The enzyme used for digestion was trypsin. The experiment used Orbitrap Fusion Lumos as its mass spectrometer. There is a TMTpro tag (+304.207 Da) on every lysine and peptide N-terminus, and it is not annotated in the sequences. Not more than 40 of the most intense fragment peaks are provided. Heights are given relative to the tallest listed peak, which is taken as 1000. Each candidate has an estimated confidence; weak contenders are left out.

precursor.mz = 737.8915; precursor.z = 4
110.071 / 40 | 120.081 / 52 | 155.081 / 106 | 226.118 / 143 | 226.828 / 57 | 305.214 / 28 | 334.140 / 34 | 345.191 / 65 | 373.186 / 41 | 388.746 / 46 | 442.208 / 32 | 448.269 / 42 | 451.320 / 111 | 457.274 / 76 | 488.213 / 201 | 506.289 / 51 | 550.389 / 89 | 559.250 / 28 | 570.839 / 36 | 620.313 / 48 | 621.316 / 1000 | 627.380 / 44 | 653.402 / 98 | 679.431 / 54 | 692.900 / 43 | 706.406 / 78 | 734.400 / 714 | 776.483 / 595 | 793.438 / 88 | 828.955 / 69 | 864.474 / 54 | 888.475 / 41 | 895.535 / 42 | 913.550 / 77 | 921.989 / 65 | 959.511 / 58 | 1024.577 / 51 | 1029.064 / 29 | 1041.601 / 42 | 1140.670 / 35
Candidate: SNDIPGAFDAANSMLVQHPEVK
How sure: near certain
Other possibilities: n/a
Chemical formula: C117[13C]14H208N30[15N]4O40S | Monoisotopic mass: 2947.5359 Da | Error: +0.3 ppm | Share of listed intensity explained: 93% | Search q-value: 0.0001 | Measured neutral mass: 2947.537 Da
Marked peaks:
| m/z | ion |
|---|---|
| 451.320 | y1 |
| 550.389 | y2 |
| 679.431 | y3 |
| 776.483 | y4 |
| 388.746 | y4^2 |
| 913.550 | y5 |
| 457.274 | y5^2 |
| 1041.601 | y6 |
| 1140.670 | y7 |
| 570.839 | y7^2 |
| 627.380 | y8^2 |
| 692.900 | y9^2 |
| 793.438 | y11^2 |
| 828.955 | y12^2 |
| 864.474 | y13^2 |
| 921.989 | y14^2 |
| 506.289 | b2 |
| 621.316 | b3 |
| 734.400 | b4 |
| 888.475 | b6 |
| 959.511 | b7 |
| 895.535 | y5-H2O |
| 448.269 | y5-H2O^2 |
| 1024.577 | y6-NH3 |
| 706.406 | a4 |
| 155.081 | PG internal |
| 226.118 | PGA internal |
| 334.140 | AFD internal |
| 373.186 | PGAF internal |
| 488.213 | PGAFD internal |
| 559.250 | PGAFDA internal |
| 110.071 | imm. H |
| 120.081 | imm. F |
| 305.214 | cleaved tag |